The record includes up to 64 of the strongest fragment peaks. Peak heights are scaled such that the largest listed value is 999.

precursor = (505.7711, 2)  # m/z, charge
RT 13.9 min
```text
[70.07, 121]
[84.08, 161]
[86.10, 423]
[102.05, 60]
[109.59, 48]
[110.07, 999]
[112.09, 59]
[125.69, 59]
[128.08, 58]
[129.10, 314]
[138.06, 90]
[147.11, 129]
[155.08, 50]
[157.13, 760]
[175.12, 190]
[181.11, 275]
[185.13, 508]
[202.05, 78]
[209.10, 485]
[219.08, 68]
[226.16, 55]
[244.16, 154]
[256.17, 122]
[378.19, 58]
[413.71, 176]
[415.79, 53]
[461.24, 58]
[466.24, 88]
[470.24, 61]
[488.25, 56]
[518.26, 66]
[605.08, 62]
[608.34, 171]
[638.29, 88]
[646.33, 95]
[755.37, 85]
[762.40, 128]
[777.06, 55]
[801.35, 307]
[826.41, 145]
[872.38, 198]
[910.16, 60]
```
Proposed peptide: ALAM(+31.99)GYKPK
How sure: fairly high
Alternative assignments: -
Modifications: dioxidation on M4 | Elemental formula: C45H75N11O13S | Precursor mass error: +1.0 ppm | Protein match: Trifunctional enzyme subunit beta, mitochondrial (HADHB, O46629) | Neutral mass: 1009.528 Da | Residues whose order the peaks leave open: M4-K7
Peak annotations: 70.07 = P immonium, 84.08 = K-NH3 immonium, 86.10 = L/I immonium, 129.10 = y1-H2O, 147.11 = y1, 157.13 = a2, 185.13 = b2, 226.16 = y2-H2O, 244.16 = y2, 256.17 = b3, 378.19 = y6^2+, 413.71 = y7^2+, 470.24 = y8^2+, 755.37 = y6, 826.41 = y7

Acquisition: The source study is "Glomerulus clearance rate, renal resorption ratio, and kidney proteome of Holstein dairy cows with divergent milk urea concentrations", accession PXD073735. Material from Bos taurus was analysed. The sample: strain: German Holstein; material: kidney cortex and medulla; medium: total mixed ration, 15% crude protein. Enzymatic digestion was performed using trypsin. Measurements were performed with Q Exactive HF as the instrument.